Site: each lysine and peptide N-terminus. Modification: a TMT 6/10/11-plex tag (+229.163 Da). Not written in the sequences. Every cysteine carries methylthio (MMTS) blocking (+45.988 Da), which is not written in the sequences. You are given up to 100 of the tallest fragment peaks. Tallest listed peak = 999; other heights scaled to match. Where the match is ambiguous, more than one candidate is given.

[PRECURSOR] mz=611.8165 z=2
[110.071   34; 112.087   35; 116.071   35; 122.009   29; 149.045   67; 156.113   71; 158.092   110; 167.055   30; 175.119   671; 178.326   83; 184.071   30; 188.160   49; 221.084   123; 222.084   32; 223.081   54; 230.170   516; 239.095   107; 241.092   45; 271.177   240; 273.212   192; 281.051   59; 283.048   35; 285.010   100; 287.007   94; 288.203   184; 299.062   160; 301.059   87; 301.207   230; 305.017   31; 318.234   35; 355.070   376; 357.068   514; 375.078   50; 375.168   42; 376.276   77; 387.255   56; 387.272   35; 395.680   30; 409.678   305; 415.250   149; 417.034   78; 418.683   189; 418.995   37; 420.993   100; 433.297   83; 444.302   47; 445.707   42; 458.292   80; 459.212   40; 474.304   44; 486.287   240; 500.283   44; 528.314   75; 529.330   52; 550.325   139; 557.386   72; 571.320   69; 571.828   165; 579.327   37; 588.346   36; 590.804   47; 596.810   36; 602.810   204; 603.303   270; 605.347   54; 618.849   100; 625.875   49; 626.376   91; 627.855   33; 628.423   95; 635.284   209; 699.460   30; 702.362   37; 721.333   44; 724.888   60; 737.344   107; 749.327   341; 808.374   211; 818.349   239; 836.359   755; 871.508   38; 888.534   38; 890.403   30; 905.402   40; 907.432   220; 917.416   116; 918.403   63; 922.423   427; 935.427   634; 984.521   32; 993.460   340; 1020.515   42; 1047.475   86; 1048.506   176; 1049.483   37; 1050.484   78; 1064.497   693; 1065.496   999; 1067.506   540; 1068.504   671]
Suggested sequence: ANACNSVIR
Confidence: firm, 99%
Precursor error: +1.9 ppm; Explained intensity: 46%; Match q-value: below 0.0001; Measured neutral mass: 1221.618 Da
Labelled peaks: 112.087 = immonium R-NH3; 158.092 = y1-NH3; 175.119 = y1; 230.170 = intact tag; 271.177 = y2-NH3; 273.212 = a1; 288.203 = y2; 301.207 = b1; 387.255 = a2; 387.272 = y3; 415.250 = b2; 458.292 = a3; 474.304 = y4; 486.287 = b3; 571.320 = y5-NH3; 588.346 = y5; 602.810 = precursor-H2O²⁺; 603.303 = precursor-NH3²⁺; 635.284 = b4; 721.333 = a5; 737.344 = y6; 749.327 = b5; 808.374 = y7; 818.349 = b6-H2O; 836.359 = b6; 905.402 = y8-NH3; 907.432 = a7; 917.416 = b7-H2O; 918.403 = b7-NH3; 922.423 = y8; 935.427 = b7; 1020.515 = a8; 1048.506 = b8

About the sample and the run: Species sampled: Mus musculus. Sample details: strain: C57BL/6J; material: quadriceps muscle; extract: TiO2 phosphopeptide enrichment (acetyl-lysine flow-through); sex: male; mixed groups: young, aged, aged + Corylin, pooled reference. Cleaved with trypsin. Measurements were performed with Orbitrap Fusion Lumos as the instrument.